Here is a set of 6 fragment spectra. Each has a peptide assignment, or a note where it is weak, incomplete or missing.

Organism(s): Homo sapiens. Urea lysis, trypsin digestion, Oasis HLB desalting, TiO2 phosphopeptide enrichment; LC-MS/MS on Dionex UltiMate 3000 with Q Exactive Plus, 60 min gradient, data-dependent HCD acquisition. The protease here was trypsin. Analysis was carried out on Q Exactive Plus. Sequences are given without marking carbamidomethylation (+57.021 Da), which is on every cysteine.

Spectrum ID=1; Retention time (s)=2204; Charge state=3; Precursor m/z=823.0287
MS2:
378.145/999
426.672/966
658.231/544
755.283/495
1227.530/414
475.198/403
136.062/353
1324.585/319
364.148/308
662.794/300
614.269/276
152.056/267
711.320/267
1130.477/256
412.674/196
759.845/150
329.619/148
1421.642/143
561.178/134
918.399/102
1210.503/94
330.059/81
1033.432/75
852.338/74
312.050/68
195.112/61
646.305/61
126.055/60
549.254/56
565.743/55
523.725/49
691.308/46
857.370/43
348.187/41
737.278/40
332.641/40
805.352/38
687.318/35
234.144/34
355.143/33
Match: MGPDCPPPPPPPPPNNNNNN[Deamidated]NSK, very low; alternatively MGPDCPPPPPPPPPNNNN[Deamidated]NNNSK, very low; alternatively MGPDCPPPPPPPPPNNNNN[Deamidated]NNSK, very low; alternatively MGPDCPPPPPPPPPN[Deamidated]NNNNNNSK, very low
Too few site-determining ions to place the modification firmly.
Fragment ions for the first candidate: 234.144: y2, 348.187: y3, 1033.432: y9, 1130.477: y10, 565.743: y10^2, 1227.530: y11, 614.269: y11^2, 1324.585: y12, 662.794: y12^2, 1421.642: y13, 711.320: y13^2, 759.845: y14^2, 561.178: b5, 658.231: b6, 755.283: b7, 852.338: b8, 1210.503: y11-NH3, 737.278: b7-H2O, 195.112: int(PP), 355.143: int(CPP)

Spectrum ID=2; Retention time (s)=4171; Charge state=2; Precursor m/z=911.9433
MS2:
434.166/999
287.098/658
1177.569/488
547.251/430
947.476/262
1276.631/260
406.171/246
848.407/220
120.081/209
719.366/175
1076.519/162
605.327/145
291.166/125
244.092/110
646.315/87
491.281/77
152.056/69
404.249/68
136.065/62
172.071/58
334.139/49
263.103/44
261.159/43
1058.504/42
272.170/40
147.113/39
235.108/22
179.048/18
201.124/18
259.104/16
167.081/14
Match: [Carbamyl]-GADFLVTEVENGGSLGSK, fairly high
Fragment ions: 147.113: y1, 291.166: y3, 404.249: y4, 491.281: y5, 605.327: y7, 719.366: y8, 848.407: y9, 947.476: y10, 1076.519: y11, 1177.569: y12, 1276.631: y13, 172.071: b2, 287.098: b3, 434.166: b4, 547.251: b5, 646.315: b6, 1058.504: y11-H2O, 259.104: a3, 406.171: a4, 201.124: int(VT), 235.108: int(DF-CO), 244.092: int(EN), 261.159: int(FL), 263.103: int(DF), 334.139: int(ADF), 120.081: Imm-F

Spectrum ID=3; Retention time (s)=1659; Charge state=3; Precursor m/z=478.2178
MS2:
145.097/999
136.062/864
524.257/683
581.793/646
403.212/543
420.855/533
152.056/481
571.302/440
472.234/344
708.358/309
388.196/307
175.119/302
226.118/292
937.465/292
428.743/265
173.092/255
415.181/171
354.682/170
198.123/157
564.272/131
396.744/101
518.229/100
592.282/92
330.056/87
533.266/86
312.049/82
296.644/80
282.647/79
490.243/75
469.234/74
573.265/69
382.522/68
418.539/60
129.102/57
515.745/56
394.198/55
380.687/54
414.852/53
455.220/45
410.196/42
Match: TAPQTQHVS[Phospho]PMR, high
Fragment ions: 175.119: y1, 403.212: y3, 518.229: y8^2, 420.855: y10^3, 173.092: b2, 472.234: y4-H3PO4, 571.302: y5-H3PO4, 708.358: y6-H3PO4, 354.682: y6-H3PO4^2, 937.465: y8-H3PO4, 469.234: y8-H3PO4^2, 533.266: y9-H3PO4^2, 581.793: y10-H3PO4^2, 145.097: a2, 198.123: int(PQ-CO), 226.118: int(PQ), 592.282: int(PQTQH)

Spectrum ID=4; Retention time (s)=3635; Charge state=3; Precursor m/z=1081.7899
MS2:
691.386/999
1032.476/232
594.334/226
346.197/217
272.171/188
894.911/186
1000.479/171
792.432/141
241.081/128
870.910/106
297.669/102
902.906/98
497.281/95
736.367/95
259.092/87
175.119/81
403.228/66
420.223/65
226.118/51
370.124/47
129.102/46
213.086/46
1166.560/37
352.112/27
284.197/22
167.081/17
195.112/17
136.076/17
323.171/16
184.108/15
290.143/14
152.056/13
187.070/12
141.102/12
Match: IGLLGEYGGDS[Phospho]DYEEEEEEEQTPPPQPR, low; alternatively IGLLGEY[Phospho]GGDSDYEEEEEEEQTPPPQPR, very low; alternatively IGLLGEYGGDSDY[Phospho]EEEEEEEQTPPPQPR, very low
Too few site-determining ions to place the modification firmly.
Fragment ions for the first candidate: 175.119: y1, 272.171: y2, 497.281: y4, 594.334: y5, 297.669: y5^2, 691.386: y6, 346.197: y6^2, 792.432: y7, 284.197: b3, 187.070: int(GE), 195.112: int(PP), 226.118: int(PQ), 241.081: int(EE-H2O), 259.092: int(EE), 323.171: int(PPQ), 420.223: int(PPPQ), 136.076: Imm-Y

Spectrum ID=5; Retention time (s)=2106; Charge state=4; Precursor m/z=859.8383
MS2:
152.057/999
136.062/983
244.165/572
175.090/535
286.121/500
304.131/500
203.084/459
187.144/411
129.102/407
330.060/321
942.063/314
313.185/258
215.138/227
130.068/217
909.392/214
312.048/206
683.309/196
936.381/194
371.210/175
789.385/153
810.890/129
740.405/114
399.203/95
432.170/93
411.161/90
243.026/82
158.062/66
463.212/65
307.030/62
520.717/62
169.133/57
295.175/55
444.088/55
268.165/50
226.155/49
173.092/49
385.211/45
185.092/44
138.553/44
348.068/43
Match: MATLTS[Phospho]GGEKPNKDLES[Phospho]CSDDDNQGSKS[Phospho]PK, very low; alternatively MATLTSGGEKPNKDLES[Phospho]CS[Phospho]DDDNQGSKS[Phospho]PK, very low; alternatively MATLTS[Phospho]GGEKPNKDLESCS[Phospho]DDDNQGSKS[Phospho]PK, very low
Too few site-determining ions to place the modification firmly.
Fragment ions for the first candidate: 244.165: y2, 411.161: y3, 683.309: y6, 463.212: y8^2, 520.717: y9^2, 203.084: b2, 304.131: b3, 129.102: y1-H2O, 226.155: y2-H2O, 313.185: y3-H3PO4, 286.121: b3-H2O, 399.203: b4-H2O, 175.090: a2

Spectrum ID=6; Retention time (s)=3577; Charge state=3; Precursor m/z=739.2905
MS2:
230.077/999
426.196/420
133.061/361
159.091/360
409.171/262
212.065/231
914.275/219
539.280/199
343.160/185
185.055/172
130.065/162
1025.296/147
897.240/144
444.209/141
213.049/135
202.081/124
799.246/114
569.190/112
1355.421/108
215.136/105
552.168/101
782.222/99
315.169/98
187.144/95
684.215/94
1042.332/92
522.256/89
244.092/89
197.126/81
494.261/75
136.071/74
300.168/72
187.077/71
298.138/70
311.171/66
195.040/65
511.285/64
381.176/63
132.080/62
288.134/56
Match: DNLTLWTSDQQDDDGGEGNN with a sodium ion in place of a proton (+21.982 Da) (unlocalised), low
Fragment ions: 133.061: y1, 569.190: y6, 684.215: y7, 799.246: y8, 914.275: y9, 1042.332: y10, 230.077: b2, 343.160: b3, 444.209: b4, 552.168: y6-NH3, 782.222: y8-NH3, 897.240: y9-NH3, 1025.296: y10-NH3, 1355.421: y13-NH3, 212.065: b2-H2O, 213.049: b2-NH3, 426.196: b4-H2O, 539.280: b5-H2O, 202.081: a2, 315.169: a3, 244.092: int(DQ), 288.134: int(WT), 300.168: int(LW), 159.091: Imm-W